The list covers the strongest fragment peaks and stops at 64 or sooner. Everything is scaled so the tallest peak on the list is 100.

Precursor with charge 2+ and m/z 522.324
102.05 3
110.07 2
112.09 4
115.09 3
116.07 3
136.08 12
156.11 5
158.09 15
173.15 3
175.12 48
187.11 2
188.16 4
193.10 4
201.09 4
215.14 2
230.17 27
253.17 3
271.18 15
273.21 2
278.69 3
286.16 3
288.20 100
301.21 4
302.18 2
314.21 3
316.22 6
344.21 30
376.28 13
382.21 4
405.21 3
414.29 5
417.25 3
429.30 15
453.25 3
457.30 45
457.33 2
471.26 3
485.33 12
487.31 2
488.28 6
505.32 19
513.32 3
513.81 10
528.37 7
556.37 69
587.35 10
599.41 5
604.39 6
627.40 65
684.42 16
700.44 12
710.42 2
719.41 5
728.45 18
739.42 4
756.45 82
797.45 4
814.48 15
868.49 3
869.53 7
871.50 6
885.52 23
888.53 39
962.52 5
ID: (+229.16)-NLVAELR
Match probability: 99%
Modifications: a TMT 6/10/11-plex tag on the N-terminus | Molecular formula: C43[13C]4H83N12[15N]O13 | Share of listed intensity explained: 71% | Backbone bonds with an ion: 6 of 6 | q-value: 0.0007 | Protein's organism: Canis lupus | Neutral mass: 1042.633 Da | Residues the ladder does not order: none
Assignments: 288.20 (y2), 756.45 (b5), 556.37 (b3), 627.40 (b4), 175.12 (y1), 457.30 (b2), 344.21 (b1), 230.17 (whole tag), 728.45 (a5), 271.18 (y2-NH3), 158.09 (y1-NH3), 429.30 (a2), 700.44 (y6), 587.35 (y5), 513.81 (precursor-NH3 2+), 869.53 (b6), 528.37 (a3), 488.28 (y4), 316.22 (a1), 599.41 (a4), 201.09 (AE internal), 739.42 (b5-NH3), 112.09 (Imm-R-NH3), 102.05 (Imm-E), 513.32 (precursor-H2O 2+), 417.25 (y3), 471.26 (y4-NH3)

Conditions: The specimen is from Canis lupus familiaris. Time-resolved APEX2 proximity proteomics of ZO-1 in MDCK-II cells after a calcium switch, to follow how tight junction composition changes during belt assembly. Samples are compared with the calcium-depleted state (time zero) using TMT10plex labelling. Conditions of this sample: strain: MDCK-II. Digested with trypsin. Spectrometer: Orbitrap Fusion Lumos.